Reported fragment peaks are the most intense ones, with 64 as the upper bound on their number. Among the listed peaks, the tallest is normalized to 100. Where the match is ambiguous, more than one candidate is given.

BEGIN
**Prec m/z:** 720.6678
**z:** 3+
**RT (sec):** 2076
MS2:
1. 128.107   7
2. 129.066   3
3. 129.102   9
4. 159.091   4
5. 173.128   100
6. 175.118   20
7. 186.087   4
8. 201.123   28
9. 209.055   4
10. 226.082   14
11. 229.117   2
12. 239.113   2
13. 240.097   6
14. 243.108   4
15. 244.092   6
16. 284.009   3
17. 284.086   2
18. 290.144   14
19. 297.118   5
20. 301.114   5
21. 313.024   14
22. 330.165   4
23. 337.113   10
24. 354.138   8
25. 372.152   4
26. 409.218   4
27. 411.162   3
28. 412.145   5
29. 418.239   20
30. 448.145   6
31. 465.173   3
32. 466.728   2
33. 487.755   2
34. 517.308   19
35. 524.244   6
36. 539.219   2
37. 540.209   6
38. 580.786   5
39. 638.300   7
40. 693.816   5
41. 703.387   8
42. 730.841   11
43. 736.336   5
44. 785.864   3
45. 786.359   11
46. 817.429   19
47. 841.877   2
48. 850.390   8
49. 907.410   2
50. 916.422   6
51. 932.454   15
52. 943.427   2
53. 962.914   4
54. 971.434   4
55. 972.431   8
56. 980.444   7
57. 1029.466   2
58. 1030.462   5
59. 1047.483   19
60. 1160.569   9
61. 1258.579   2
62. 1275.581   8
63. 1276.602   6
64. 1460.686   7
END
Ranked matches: {"TVENQQGQDIDDNWVKDR": "confident"}
Chemical formula: C89H138N28O35
Theoretical neutral mass: 2158.9879 Da
Share of listed intensity explained: 76%
Bond coverage: 13 of 17
From protein: 45 kDa calcium-binding protein (SDF4, Q9BRK5)
Protein positions: 265-282
Neutral mass: 2158.982 Da
Marked peaks:
y1: 175.118
y2: 290.144
y3: 418.239
y4: 517.308
y5: 703.387
y6: 817.429
y6 2+: 409.218
y7: 932.454
y7 2+: 466.728
y8: 1047.483
y8 2+: 524.244
y9: 1160.569
y9 2+: 580.786
y10: 1275.581
y10 2+: 638.300
y12 2+: 730.841
y16 2+: 980.444
b2: 201.123
b3: 330.165
y8-H2O: 1029.466
y8-NH3: 1030.462
y11-NH3 2+: 693.816
y13-H2O 2+: 785.864
y13-NH3 2+: 786.359
y14-NH3 2+: 850.390
y15-NH3 2+: 907.410
y16-H2O 2+: 971.434
a2: 173.128
QG internal: 186.087
EN-H2O internal: 226.082
VE internal: 229.117
NQ internal: 243.108
EN internal: 244.092
GQD internal: 301.114
ENQ-H2O internal: 354.138
ENQ internal: 372.152
immonium W: 159.091

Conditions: In terms of species, the sample is from Homo sapiens. Acquired with HCD fragmentation.